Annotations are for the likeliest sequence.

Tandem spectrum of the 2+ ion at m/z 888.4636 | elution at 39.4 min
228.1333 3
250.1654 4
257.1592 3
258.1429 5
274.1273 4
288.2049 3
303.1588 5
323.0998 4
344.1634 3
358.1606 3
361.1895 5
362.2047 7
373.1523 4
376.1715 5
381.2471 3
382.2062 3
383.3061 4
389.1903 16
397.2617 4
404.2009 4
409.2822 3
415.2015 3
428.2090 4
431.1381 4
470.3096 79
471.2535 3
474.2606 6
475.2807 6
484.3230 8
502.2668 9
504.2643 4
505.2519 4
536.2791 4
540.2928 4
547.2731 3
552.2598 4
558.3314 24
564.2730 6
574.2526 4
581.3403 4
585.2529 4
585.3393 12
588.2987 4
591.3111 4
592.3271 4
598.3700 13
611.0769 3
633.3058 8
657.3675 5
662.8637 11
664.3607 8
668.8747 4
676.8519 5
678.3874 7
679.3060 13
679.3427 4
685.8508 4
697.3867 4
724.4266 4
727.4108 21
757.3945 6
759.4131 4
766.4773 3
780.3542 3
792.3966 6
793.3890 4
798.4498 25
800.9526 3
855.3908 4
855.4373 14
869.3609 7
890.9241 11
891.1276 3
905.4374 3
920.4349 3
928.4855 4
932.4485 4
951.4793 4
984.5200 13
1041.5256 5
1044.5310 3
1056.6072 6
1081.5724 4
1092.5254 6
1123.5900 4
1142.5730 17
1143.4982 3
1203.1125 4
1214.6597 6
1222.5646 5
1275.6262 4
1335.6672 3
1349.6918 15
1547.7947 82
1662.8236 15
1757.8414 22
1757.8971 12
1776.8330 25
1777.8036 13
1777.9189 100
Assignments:
mz,ion
1547.7947,y14
470.3096,y4
798.4498,y8
727.4108,y7
1662.8236,y15
1349.6918,y12
679.3060,b6
984.5200,y9
585.3393,y5
564.2730,b5
792.3966,b7
552.2598,HDLW internal
415.2015,DLW internal
257.1592,y2-NH3
Leading candidate: IDPTHDLWAAADPVVR (very strong, 99%)
PTMs: none
Formula: C80H122N22O24
Matched intensity: 33%
Source protein: 2-polyprenylphenol 6-hydroxylase accessory protein UbiB (ubiB, A0A0H3CCL8)
Position in protein: 415-430
Protein's organism: Caulobacter vibrioides
Precursor neutral mass: 1774.913 Da

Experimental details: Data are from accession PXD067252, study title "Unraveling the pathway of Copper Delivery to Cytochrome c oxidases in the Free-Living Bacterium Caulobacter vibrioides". The analysed material came from Caulobacter vibrioides NA1000. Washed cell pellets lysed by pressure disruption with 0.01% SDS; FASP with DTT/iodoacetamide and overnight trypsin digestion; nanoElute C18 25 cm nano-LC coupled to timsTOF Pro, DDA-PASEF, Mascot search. Sample details: strain: NA1000; material: whole cells. The digest was prepared with trypsin. Analysis was carried out on timsTOF Pro.